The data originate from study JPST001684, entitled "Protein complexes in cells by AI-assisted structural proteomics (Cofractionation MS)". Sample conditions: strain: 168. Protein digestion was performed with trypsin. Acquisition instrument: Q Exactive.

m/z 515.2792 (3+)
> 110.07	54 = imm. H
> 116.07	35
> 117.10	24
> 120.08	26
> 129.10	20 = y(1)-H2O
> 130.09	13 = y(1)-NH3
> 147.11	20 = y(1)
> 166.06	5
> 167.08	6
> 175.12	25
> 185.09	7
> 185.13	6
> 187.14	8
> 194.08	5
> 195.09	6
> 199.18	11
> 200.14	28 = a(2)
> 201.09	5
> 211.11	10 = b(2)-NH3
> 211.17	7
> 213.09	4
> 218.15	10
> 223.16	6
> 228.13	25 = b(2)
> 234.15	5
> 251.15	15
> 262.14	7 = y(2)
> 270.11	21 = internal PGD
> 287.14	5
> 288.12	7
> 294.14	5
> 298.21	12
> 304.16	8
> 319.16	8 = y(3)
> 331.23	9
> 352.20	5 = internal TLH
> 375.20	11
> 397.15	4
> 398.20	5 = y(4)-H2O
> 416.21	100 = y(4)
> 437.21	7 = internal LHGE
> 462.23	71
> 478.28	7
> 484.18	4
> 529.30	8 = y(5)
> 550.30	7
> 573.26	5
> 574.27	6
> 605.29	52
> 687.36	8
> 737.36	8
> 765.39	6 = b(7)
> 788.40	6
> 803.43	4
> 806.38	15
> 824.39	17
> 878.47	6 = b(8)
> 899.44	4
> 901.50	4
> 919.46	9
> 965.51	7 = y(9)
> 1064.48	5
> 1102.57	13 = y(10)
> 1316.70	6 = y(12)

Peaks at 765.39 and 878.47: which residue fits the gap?
Delta = 113.08; match: leucine or isoleucine (L/I) (residue mass 113.08).

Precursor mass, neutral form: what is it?
1542.816 Da; that is (m/z − 1.00728) times 3.

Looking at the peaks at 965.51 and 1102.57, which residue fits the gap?
Gap: 137.06 | Match: histidine (H) | Residue mass: 137.06

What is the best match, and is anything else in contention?
- VQTLHGEIHIPGDK | 0.99